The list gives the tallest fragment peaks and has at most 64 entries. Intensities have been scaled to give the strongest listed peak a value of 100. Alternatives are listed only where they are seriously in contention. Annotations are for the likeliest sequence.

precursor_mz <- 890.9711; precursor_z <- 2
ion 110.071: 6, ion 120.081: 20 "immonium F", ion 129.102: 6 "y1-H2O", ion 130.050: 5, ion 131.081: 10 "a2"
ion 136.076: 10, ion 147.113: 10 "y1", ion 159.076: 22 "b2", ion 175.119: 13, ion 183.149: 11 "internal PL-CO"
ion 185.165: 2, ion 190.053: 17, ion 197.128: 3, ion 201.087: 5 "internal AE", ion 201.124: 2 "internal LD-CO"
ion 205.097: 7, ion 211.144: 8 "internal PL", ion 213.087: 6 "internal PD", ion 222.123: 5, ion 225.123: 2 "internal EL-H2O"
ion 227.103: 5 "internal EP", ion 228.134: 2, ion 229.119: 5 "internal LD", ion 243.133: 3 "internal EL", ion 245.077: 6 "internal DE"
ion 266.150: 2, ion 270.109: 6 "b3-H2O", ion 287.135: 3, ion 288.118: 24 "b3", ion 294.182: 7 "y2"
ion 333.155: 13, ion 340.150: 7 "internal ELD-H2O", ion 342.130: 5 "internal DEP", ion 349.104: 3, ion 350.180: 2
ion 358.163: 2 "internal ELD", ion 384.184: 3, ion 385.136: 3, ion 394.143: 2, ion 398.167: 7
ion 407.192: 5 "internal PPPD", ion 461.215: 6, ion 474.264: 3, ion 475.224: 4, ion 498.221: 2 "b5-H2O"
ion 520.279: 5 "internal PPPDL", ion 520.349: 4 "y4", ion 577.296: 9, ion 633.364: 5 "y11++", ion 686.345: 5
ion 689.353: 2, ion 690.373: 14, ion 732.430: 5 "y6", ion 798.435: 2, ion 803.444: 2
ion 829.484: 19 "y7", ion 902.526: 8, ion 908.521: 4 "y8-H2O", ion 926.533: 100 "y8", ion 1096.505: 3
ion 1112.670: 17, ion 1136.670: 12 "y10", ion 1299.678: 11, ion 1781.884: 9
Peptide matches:
  SAELDEPLPPPDLLFK (0.99)
Monoisotopic mass: 1779.9295 Da
Precursor error: -1.0 ppm
Matched intensity: 62%
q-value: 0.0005

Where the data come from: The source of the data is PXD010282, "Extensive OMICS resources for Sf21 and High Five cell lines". Species listed for the study: Spodoptera frugiperda and Trichoplusia ni. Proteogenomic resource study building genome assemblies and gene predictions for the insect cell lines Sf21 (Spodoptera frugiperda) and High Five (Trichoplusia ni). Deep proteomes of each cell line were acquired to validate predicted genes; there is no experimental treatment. The sample: strain: Sf21; material: cells; extract: tryptic peptides, high pH reversed-phase prefractionated; method: MaxQuant Andromeda peak list, HCD FTMS. For digestion, trypsin was used. The peak lists were processed by MaxQuant, which moves fragments of known charge to their 1+ m/z.